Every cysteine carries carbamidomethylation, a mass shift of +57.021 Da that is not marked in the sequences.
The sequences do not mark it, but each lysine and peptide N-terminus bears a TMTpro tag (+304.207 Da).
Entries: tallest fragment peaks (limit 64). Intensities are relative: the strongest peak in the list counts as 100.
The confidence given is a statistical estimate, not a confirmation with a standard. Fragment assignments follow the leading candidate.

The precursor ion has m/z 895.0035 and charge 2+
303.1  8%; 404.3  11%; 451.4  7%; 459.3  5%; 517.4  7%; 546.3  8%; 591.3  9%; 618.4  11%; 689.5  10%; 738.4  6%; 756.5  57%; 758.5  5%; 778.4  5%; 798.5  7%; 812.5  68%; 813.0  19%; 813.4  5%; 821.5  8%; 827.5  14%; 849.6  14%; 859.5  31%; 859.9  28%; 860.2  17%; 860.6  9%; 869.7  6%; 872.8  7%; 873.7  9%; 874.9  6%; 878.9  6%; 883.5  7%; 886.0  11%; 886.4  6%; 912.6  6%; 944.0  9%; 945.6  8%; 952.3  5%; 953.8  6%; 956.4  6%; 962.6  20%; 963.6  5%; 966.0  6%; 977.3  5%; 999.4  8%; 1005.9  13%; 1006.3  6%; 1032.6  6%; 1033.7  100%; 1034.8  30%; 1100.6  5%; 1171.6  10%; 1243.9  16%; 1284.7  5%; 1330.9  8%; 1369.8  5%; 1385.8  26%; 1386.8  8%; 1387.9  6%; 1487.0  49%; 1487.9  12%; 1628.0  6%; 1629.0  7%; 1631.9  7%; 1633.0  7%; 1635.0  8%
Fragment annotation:
* 303.1 = y2
* 459.3 = y4
* 546.3 = y5
* 756.5 = y7
* 827.5 = y8
* 1100.6 = y10
* 1171.6 = y11
* 1284.7 = y12
* 1385.8 = y13
* 404.3 = b1
* 618.4 = b3
* 689.5 = b4
* 849.6 = b5
* 962.6 = b6
* 1033.7 = b7
* 1243.9 = b9
* 1330.9 = b10
* 1387.9 = b11
* 1487.0 = b12
* 812.5 = b13++
* 738.4 = y7-H2O
* 945.6 = b6-NH3
* 1369.8 = b11-H2O
* 821.5 = a5
* 886.0 = precursor-H2O++
* 963.6 = b6 isotope
* 1034.8 = b7 isotope
* 1386.8 = y13 isotope
* 1487.9 = b12 isotope
Putative peptide: VTLACLAPLSGVHF, probability 99%
Precursor error: -0.2 ppm
Matched intensity: 64%
Bonds covered: 12 of 13
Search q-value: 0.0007
Measured neutral mass: 1787.992 Da
Order not fixed by the main ion series: P8-L9

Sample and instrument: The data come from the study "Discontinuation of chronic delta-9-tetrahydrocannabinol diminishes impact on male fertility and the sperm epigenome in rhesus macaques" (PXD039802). Biological source: Macaca mulatta. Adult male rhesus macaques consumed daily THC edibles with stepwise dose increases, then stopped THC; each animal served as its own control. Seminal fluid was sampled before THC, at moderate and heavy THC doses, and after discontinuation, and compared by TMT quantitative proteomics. Sample conditions: run type: fraction series; material: seminal fluid; mixed conditions: pre-THC, moderate THC, heavy THC and post-discontinuation samples plus pooled reference. Peptides were produced with trypsin as the protease. Instrument | Orbitrap Fusion. Fragments were measured at unit resolution, so match them within 0.5 m/z.